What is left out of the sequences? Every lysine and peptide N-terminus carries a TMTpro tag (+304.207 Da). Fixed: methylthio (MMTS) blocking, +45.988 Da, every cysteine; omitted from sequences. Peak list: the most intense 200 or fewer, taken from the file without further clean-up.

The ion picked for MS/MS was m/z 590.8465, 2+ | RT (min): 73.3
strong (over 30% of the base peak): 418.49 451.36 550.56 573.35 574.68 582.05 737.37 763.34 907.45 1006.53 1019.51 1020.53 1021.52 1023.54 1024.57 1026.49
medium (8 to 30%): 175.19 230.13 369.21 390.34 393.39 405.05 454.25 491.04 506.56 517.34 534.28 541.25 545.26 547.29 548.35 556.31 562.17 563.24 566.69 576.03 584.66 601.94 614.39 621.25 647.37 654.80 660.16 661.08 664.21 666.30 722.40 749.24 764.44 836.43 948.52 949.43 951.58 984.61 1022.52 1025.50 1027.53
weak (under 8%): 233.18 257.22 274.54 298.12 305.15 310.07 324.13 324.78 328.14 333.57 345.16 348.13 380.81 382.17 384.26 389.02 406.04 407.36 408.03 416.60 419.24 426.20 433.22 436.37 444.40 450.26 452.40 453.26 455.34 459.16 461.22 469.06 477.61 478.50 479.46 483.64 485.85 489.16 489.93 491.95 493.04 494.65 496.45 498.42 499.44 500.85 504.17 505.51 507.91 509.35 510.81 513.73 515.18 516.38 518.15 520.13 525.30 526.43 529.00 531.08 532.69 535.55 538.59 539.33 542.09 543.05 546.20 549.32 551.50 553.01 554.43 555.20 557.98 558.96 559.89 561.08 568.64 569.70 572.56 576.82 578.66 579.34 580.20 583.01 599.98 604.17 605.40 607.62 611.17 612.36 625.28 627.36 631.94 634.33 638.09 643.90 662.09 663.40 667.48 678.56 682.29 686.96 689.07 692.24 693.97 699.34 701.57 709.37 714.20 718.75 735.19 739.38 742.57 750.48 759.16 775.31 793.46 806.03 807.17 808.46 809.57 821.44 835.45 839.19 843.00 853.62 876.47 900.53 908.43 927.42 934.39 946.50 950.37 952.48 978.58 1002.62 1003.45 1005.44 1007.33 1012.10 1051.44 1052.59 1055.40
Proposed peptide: LVCAVAVR - 0.99
Modified residues: only the fixed ones
Molecular formula: C45[13C]7H94N12[15N]2O12S2
Error: -0.7 ppm
Backbone bonds with an ion: 7 of 7
From protein: Lipopolysaccharide-responsive and beige-like anchor protein (LRBA, P50851)
Position in protein: 1446-1453
Species: Homo sapiens
Residues whose order the peaks leave open: none
Ions assigned:
763.34: y7
582.05: p-H2O++
1006.53: b7
907.45: b6
737.37: b4
836.43: b5
664.21: y6
517.34: b2
666.30: b3
764.44: y7 M+1
390.34: a1
175.19: y1
345.16: y3
908.43: b6 M+1
518.15: b2 M+1
1007.33: b7 M+1
667.48: b3 M+1

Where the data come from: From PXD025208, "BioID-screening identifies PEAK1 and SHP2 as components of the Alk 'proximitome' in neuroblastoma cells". Species: Homo sapiens. Experimental condition: strain: neuroblastoma cell line expressing inducible ALK-BirA*; material: cells; extract: streptavidin pull-down of biotinylated proteins. Digestion: trypsin. MS instrument: Orbitrap Fusion Lumos | fragmentation: CID. Fragment tolerance: 0.5 m/z.